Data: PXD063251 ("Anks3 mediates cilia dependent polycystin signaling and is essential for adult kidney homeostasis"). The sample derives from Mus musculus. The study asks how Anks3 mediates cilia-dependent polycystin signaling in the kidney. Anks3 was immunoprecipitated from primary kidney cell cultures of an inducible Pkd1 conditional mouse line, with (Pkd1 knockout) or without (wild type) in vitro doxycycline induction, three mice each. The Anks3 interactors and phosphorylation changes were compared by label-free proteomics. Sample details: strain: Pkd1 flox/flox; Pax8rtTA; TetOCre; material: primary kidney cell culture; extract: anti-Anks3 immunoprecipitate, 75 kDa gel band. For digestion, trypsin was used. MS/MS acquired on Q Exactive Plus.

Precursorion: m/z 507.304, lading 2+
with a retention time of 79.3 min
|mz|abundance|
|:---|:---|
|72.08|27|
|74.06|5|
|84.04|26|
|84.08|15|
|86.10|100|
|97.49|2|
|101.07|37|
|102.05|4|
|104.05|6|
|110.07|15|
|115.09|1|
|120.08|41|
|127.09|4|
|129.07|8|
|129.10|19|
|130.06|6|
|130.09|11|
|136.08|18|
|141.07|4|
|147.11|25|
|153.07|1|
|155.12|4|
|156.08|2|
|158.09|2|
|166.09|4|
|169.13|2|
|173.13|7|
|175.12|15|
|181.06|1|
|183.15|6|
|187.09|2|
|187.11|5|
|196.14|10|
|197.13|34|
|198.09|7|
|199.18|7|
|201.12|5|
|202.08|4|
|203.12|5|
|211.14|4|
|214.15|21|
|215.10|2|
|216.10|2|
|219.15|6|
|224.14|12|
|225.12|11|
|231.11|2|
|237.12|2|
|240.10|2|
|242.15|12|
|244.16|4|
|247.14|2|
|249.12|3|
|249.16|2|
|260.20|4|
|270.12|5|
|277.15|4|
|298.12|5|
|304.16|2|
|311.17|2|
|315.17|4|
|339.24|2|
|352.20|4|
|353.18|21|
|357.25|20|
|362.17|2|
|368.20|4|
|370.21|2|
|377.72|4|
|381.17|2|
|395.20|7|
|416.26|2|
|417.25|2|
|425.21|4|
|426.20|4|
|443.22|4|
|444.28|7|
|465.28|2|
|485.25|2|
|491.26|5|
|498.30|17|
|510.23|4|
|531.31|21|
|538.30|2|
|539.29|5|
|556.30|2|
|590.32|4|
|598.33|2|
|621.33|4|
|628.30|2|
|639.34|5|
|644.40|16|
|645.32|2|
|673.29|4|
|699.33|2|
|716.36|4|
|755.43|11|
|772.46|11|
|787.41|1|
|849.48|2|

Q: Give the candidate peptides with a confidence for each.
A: QLQLSSPLK - 99%

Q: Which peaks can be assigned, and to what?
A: 84.04 is Q-NH3 immonium, 84.08 is K-NH3 immonium, 86.10 is L/I immonium, 101.07 is a1, 129.10 is y1-H2O, 130.09 is y1-NH3, 147.11 is y1, 173.13 is internal LS-CO, 183.15 is internal PL-CO, 201.12 is internal LS, 211.14 is internal PL, 214.15 is a2, 224.14 is b2-H2O, 225.12 is b2-NH3, 242.15 is b2, 260.20 is y2, 339.24 is y3-H2O, 352.20 is b3-H2O, 353.18 is b3-NH3, 357.25 is y3, 370.21 is b3, 377.72 is y7-H2O²⁺, 444.28 is y4, 465.28 is b4-H2O, 498.30 is p-H2O²⁺, 531.31 is y5, 639.34 is b6-H2O, 644.40 is y6, 755.43 is y7-NH3, 772.46 is y7, 849.48 is b8-H2O
Further peaks fit a co-eluting peptide: FVDVAQSTYDYGR, charge 3, m/z 507.57; its peaks: 175.12 is y1, 247.14 is b2, 362.17 is b3, 395.20 is y3, 510.23 is y4, 673.29 is y5